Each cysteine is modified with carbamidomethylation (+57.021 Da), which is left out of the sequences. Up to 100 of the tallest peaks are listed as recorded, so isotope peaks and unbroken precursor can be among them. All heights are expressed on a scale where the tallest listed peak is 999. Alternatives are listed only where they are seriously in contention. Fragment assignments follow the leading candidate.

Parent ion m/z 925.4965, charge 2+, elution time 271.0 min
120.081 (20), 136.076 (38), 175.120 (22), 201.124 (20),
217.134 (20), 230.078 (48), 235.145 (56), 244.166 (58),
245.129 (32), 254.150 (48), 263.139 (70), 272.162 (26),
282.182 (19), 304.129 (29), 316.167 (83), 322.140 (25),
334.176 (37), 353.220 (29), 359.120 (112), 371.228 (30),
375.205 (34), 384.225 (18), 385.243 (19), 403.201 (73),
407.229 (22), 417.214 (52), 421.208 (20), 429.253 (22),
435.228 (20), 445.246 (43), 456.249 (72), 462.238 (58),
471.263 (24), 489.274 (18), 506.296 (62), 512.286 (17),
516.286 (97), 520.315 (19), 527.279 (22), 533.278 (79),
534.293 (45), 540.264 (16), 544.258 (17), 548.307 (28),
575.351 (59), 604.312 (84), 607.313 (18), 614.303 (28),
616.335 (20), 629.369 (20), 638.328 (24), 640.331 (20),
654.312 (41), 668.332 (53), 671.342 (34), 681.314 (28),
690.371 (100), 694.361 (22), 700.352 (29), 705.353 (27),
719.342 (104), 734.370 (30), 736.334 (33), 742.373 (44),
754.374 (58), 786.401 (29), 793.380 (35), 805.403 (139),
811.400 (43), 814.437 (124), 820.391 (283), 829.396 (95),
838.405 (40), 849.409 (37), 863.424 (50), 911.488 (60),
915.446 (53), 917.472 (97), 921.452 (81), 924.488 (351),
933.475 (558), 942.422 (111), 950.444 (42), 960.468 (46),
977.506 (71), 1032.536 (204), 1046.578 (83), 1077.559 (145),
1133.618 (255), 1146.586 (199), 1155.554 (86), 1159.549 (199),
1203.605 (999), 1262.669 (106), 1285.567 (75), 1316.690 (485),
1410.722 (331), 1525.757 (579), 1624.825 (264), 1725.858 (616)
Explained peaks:
- imm(Y), 136.076
- SL internal, 201.124
- a2, 235.145
- y2, 244.166
- b2-H2O, 245.129
- ASL-H2O internal, 254.150
- b2, 263.139
- ASL internal, 272.162
- YAS-H2O internal, 304.129
- b3-H2O, 316.167
- YAS internal, 322.140
- b3, 334.176
- SLIG internal, 371.228
- y3, 375.205
- IGNV internal, 384.225
- ASLI internal, 385.243
- b4-H2O, 403.201
- b4, 421.208
- y4, 462.238
- a5, 506.296
- b5-H2O, 516.286
- y5, 533.278
- b5, 534.293
- y6, 604.312
- b6-H2O, 629.369
- y7, 719.342
- y8, 820.391
- y9, 933.475
- y10, 1032.536
- y11, 1146.586
- y12, 1203.605
- y13, 1316.690
Ranked matches:
1. VYASLIGNVLTDAASMPK, probability 0.99
Error: +7.0 ppm | Share of listed intensity explained: 42% | Cleavages seen: 15 of 17 | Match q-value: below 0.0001 | Protein match: Probable ATP-dependent 6-phosphofructokinase (BN1205_090400, B6KFH7) | Organism: Toxoplasma gondii | Neutral mass: 1848.978 Da

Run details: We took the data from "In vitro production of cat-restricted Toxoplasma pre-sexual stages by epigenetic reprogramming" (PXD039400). Species listed for the study: Homo sapiens and Toxoplasma gondii RH. Sample details: strain: RH AP2XII-1 mAID / AP2XI-2 mAID; material: infected human foreskin fibroblast cells; genotype: AP2XII-1 and AP2XI-2 conditional double knockdown (auxin-inducible degron); treatment: indole-3-acetic acid (AP2 depletion); time: 48 h; medium: DMEM with 10% fetal bovine serum. The digest was prepared with trypsin. Measured on Q Exactive HF.